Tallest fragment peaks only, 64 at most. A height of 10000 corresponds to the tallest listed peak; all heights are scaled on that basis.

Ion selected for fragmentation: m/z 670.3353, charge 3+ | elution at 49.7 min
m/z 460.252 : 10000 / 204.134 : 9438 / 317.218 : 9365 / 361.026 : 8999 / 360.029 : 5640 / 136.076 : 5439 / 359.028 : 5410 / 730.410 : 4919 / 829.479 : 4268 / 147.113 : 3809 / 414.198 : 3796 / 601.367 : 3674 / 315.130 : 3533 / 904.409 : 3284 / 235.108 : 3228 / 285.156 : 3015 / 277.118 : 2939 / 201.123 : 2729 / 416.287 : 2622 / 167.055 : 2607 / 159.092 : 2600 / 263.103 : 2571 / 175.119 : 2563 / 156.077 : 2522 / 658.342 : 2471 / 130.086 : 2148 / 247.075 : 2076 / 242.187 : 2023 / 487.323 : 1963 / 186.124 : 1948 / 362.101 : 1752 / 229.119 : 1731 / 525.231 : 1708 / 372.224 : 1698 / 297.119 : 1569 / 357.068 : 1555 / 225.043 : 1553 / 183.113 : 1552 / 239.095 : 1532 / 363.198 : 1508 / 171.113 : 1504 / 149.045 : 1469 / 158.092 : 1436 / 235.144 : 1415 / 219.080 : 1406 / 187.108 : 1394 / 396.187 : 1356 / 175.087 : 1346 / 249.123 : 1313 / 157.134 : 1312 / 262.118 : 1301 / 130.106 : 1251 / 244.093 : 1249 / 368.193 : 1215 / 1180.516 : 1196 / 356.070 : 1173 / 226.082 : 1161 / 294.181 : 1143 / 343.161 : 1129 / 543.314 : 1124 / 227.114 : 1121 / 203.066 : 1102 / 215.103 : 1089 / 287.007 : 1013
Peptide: LKSDVDMDFEVENAVLGK - very strong, 99%
Modified residues: none
Chemical formula: C87H141N21O31S
Calculated mass: 2007.9823 Da
Precursor error: +0.9 ppm
Intensity explained: 42%
Marked peaks: 147.113 -> y1 | 204.134 -> y2 | 317.218 -> y3 | 416.287 -> y4 | 487.323 -> y5 | 601.367 -> y6 | 730.410 -> y7 | 829.479 -> y8 | 242.187 -> b2 | 543.314 -> b5 | 658.342 -> b6 | 904.409 -> b8 | 1180.516 -> b10 | 130.086 -> y1-NH3 | 186.124 -> y2-H2O | 187.108 -> y2-NH3 | 285.156 -> int. NAV | 297.119 -> int. ENA-H2O | 315.130 -> int. ENA | 343.161 -> int. VEN | 362.101 -> int. DMD | 414.198 -> int. VENA

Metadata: The biological source of the sample is Equus caballus. Synovial fluid treated with hyaluronidase, low-abundance proteins enriched with ProteoMiner beads, on-bead trypsin digestion with RapiGest; nano-LC C18 2 h gradient, Q Exactive HF positive DDA top12 HCD; Progenesis QI label-free quantification. Recorded for this sample: material: synovial fluid; health: osteoarthritis; extract: ProteoMiner low-abundance protein enrichment, on-bead tryptic digest. Protein digestion was performed with trypsin.